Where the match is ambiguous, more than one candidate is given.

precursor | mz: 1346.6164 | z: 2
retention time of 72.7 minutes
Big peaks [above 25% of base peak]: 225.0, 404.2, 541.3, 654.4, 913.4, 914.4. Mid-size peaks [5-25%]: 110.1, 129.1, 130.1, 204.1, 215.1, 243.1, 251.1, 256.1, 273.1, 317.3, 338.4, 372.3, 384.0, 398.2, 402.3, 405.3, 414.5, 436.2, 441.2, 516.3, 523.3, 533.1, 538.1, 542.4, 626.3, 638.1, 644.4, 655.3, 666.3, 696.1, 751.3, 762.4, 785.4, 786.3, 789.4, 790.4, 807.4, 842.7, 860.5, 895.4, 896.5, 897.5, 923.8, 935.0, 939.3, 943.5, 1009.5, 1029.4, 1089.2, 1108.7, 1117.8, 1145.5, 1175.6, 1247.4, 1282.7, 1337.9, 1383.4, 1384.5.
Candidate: ELESGQYSDGDKHAFDQMLHSLGK (confidence 99%)
Monoisotopic mass: 2691.2235 Da
Precursor error: -1.9 ppm
Intensity explained: 64%
Backbone bonds with an ion: 14 of 23
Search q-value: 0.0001
Observed mass: 2691.218 Da
Stretches of unproven order: E1-L2, S8-D9, G10-A14, F15-D16, S21-L22, G23-K24
Matched peaks:
* 204.1 = y(2)+
* 404.2 = y(4)+
* 541.3 = y(5)+
* 654.4 = y(6)+
* 785.4 = y(7)+
* 913.4 = y(8)+
* 1175.6 = y(10)+
* 943.5 = y(17)++
* 1089.2 = y(19)++
* 1117.8 = y(20)++
* 243.1 = b(2)+
* 372.3 = b(3)+
* 516.3 = b(5)+
* 644.4 = b(6)+
* 807.4 = b(7)+
* 1009.5 = b(9)+
* 129.1 = y(1)-H2O+
* 523.3 = y(5)-H2O+
* 895.4 = y(8)-H2O+
* 896.5 = y(8)-NH3+
* 225.0 = b(2)-H2O+
* 441.2 = b(4)-H2O+
* 626.3 = b(6)-H2O+
* 789.4 = b(7)-H2O+
* 790.4 = b(7)-NH3+
* 215.1 = a(2)+
* 1337.9 = prec-H2O++
* 110.1 = imm(H)
* 405.3 = y(4)+ M+1
* 542.4 = y(5)+ M+1
* 655.3 = y(6)+ M+1
* 786.3 = y(7)+ M+1
* 914.4 = y(8)+ M+1

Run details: The sample derives from Salmonella phage SPN3US. Conditions of this sample: material: cells; medium: M9CA medium with glucose. Peptides were produced with trypsin as the protease. The experiment used Orbitrap Fusion Lumos as its mass spectrometer. Fragment masses are of low resolution, good to about 0.5 m/z.